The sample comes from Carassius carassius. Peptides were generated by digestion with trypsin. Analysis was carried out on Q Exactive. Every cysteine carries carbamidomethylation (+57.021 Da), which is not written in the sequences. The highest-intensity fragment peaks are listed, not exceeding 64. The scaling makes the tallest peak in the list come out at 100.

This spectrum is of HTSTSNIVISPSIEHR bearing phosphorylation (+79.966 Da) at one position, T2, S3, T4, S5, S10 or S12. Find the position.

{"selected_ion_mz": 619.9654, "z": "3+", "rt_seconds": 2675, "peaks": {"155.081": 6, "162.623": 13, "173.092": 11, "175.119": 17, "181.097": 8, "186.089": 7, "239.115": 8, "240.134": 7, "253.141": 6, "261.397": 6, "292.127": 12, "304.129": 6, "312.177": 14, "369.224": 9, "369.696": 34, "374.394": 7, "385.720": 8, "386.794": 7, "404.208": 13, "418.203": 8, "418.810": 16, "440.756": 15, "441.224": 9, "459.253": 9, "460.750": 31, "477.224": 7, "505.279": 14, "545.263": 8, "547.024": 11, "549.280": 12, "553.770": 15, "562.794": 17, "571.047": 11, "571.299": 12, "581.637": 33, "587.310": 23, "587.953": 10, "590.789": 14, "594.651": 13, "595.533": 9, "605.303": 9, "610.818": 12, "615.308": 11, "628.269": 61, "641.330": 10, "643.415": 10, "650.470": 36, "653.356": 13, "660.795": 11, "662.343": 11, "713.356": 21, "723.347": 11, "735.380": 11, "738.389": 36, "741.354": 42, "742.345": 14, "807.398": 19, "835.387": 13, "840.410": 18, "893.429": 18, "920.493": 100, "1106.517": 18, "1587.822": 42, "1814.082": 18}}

Modification at S10 explains y6++ at 369.696, y5 at 641.330 and y6 at 738.389; modification at S12 does not. b6 at 628.269, b7 at 741.354 and b8 at 840.410 can be matched with the modification on S10, but not with it on S5. Localization to S10 is in line with b6 at 628.269, b7 at 741.354 and b8 at 840.410; localization to T4 is not. The site turns out to be S10: HTSTSNIVIS(+79.97)PSIEHR.

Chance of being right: 99%
Explained peaks:
y1	175.119
b2	239.115
y2	312.177
y6++	369.696
y7-H3PO4++	404.208
y3	441.224
y8-H3PO4++	460.750
parent-H3PO4+++	587.310
b6	628.269
y5	641.330
a7	713.356
b7-H2O	723.347
y6	738.389
b7	741.354
y7-H3PO4	807.398
b8	840.410
y8-H3PO4	920.493